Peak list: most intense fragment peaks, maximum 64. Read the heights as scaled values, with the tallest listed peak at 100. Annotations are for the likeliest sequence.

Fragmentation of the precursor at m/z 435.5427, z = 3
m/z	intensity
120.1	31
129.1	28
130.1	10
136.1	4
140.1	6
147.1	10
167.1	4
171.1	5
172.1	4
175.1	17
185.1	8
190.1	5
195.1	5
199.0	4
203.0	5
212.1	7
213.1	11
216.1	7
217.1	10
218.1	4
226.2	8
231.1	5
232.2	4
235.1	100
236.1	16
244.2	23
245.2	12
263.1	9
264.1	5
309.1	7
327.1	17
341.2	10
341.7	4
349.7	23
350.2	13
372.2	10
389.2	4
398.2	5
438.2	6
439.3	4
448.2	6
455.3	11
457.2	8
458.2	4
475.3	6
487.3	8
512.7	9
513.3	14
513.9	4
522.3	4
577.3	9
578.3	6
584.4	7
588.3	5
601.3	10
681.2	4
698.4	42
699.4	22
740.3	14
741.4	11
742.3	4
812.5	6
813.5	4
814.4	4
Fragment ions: 120.1 (imm F); 129.1 (y1-H2O); 147.1 (y1); 226.2 (y2-H2O); 235.1 (a2); 244.2 (y2); 263.1 (b2); 349.7 (y6++); 372.2 (y3); 457.2 (y8++); 487.3 (y4); 512.7 (y9-H2O++); 601.3 (y5); 698.4 (y6); 699.4 (y6 iso1); 812.5 (y7)
Call: DFETNPNDKPK
Certainty: 99%
Elemental formula: C56H85N15O21
Theoretical neutral mass: 1303.6044 Da
Mass error: +1.4 ppm
Cleavages seen: 9 of 10
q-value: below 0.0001
Protein match: Leucine--tRNA ligase (leuS, A9A564)
Location: 21-31
Precursor neutral mass: 1303.606 Da
Order taken from the database: D1-F2

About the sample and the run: Source species: Nitrosopumilus maritimus SCM1. The sample: strain: SCM1; material: whole cells; medium: trace metal clean medium with 1 mM ammonia. Proteins were proteolysed with trypsin. What were the spectra measured on? Orbitrap Fusion. The fragment scans are low resolution (about ±0.5 m/z).